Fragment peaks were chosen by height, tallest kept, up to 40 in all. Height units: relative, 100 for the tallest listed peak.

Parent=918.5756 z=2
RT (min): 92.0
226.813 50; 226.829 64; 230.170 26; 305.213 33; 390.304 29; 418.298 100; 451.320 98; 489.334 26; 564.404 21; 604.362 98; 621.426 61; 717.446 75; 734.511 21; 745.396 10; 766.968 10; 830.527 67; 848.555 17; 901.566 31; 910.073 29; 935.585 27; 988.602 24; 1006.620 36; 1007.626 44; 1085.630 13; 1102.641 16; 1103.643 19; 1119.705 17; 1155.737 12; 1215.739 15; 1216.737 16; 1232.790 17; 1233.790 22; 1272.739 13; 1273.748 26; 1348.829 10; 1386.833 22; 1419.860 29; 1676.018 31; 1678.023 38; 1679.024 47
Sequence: [TMTpro]-IADLIASNLGIK[TMTpro]
Chance of being right: 99%
Molecular formula: C71[13C]14H148N16[15N]4O23; Share of listed intensity explained: 67%; Cleavages seen: 11 of 11; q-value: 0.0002; Order taken from the database: none
Fragment ions:
451.32	y1
564.40	y2
621.43	y3
734.51	y4
848.56	y5
935.59	y6
1006.62	y7
1119.71	y8
1232.79	y9
418.30	b1
489.33	b2
604.36	b3
717.45	b4
830.53	b5
901.57	b6
988.60	b7
1102.64	b8
1272.74	b10
390.30	a1
305.21	intact tag
1007.63	y7 isotope
1103.64	b8 isotope
1233.79	y9 isotope

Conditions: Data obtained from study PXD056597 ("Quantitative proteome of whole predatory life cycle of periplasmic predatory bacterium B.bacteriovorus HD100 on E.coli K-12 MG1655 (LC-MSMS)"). In terms of species, the sample is from Bdellovibrio bacteriovorus HD100. Recorded for this sample: strain: HD100 and K-12 MG1655; material: cell pellet; genotype: wild type; medium: Ca/HEPES buffer. The peptides come from proteins digested with trypsin. Measured on Orbitrap Fusion Lumos.